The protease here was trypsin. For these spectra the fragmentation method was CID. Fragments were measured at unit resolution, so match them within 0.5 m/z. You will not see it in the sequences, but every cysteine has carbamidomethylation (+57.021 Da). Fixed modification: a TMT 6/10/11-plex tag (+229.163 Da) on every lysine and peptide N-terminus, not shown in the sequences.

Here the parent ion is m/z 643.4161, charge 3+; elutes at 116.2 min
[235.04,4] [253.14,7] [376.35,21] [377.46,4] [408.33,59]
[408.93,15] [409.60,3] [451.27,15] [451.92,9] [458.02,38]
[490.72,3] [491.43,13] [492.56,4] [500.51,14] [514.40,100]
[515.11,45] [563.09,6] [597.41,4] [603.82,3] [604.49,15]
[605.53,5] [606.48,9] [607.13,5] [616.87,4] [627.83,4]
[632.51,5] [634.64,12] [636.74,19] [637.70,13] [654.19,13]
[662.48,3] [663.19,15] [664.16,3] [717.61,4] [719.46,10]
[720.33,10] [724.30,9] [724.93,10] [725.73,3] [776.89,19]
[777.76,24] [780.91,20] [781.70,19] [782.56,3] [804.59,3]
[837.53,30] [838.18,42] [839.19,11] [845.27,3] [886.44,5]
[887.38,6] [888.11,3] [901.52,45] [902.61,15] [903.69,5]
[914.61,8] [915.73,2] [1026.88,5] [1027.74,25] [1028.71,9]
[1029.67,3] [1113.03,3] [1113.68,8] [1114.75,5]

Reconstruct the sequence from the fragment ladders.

Neutral precursor mass: 1927.226 Da, from m/z 643.4161 at charge 3+.

y series read C-terminus first; origin at water plus a proton (19.018):
y1 376.35: +357.33 = K(+229.16)
y2 491.43: +115.08 = D
y3 604.49: +113.06 = L/I
y4 717.61: +113.12 = L/I
y5 804.59: +86.98 = S
y6 901.52: +96.93 = P
y8 1113.68: +212.16 = a gap (could be D + P, or L/I + V, in either order)
Whole peptide (MH+) minus the last y ion: 814.55 = an open gap

Reading from the N-terminal end, the b series starts at a proton (1.007):
b? 914.61: +913.60 = an open gap
b? 1027.74: +113.13 = L/I

The complement of y 1113.68 lies 99.05 from b 914.61: V

That gives (814.55 Da)VLPSLLDK; these steps do not settle the rest. I and L are not distinguished.

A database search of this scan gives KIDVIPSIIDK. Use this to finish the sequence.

The gap of 814.55 is [TMT6plex]-K[TMT6plex]ID, calculated 814.532.
Total: 1927.233 Da calculated, 1927.226 Da from the precursor.

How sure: confident, 99%
Fragment annotation:
y1: 376.35
y1 isotope: 377.46
b3 2+: 408.33
y6 2+: 451.27
b4 2+: 458.02
y2: 491.43
y2 isotope: 492.56
b5 2+: 514.40
b6 2+: 563.09
b7-H2O 2+: 597.41
y3: 604.49
y3 isotope: 605.53
b7 2+: 606.48
b8-H2O 2+: 654.19
b8 2+: 663.19
y4: 717.61
b9 2+: 719.46
b10 2+: 776.89
y5: 804.59
y6: 901.52
y6 isotope: 902.61
b4: 914.61
b4 isotope: 915.73
b5: 1027.74
b5 isotope: 1028.71
y8: 1113.68
y8 isotope: 1114.75